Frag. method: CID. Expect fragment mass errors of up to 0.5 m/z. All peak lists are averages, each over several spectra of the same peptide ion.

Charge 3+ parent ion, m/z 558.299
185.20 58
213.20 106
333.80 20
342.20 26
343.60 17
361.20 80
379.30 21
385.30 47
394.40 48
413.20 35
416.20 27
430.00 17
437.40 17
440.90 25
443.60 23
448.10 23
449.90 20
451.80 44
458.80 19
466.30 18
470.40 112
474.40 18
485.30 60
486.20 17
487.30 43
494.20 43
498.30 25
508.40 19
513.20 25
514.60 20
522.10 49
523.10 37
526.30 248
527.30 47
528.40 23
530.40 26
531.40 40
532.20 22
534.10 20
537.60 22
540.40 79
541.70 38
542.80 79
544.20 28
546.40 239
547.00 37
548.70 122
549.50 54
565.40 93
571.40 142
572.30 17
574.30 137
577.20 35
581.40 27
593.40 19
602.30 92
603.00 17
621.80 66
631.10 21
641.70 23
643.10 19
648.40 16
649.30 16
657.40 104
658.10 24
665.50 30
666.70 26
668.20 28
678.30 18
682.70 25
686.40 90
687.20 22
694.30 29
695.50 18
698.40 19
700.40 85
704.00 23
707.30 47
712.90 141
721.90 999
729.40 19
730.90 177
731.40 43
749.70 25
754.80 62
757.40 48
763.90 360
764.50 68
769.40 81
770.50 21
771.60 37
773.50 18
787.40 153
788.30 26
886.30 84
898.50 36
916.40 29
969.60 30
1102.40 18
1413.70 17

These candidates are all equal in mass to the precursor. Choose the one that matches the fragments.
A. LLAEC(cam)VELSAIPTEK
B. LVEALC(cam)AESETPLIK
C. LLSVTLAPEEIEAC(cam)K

Select B (LVEALC(cam)AESETPLIK). How many b and y ions does each candidate match? 6 for A, 21 for B and 5 for C.

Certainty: 99%
Fragment ions: 185.20 [a2], 213.20 [b2], 342.20 [b3], 379.30 [b7^2], 394.40 [y7^2], 413.20 [b4], 470.40 [y4], 487.30 [b9^2], 494.20 [y9^2], 498.30 [a5], 526.30 [b5], 527.30 [b5 M+1], 542.80 [b10-18^2], 565.40 [y10-18^2], 571.40 [y5], 572.30 [y5 M+1], 574.30 [y10^2], 602.30 [b11^2], 657.40 [y12-18^2], 686.40 [b6], 700.40 [y6], 707.30 [b13^2], 721.90 [y13-18^2], 730.90 [y13^2], 757.40 [b7], 763.90 [b14^2], 769.40 [y7-18], 770.50 [y7-18 M+1], 787.40 [y7], 788.30 [y7 M+1], 886.30 [b8], 898.50 [y8-18], 916.40 [y8], 1413.70 [b13]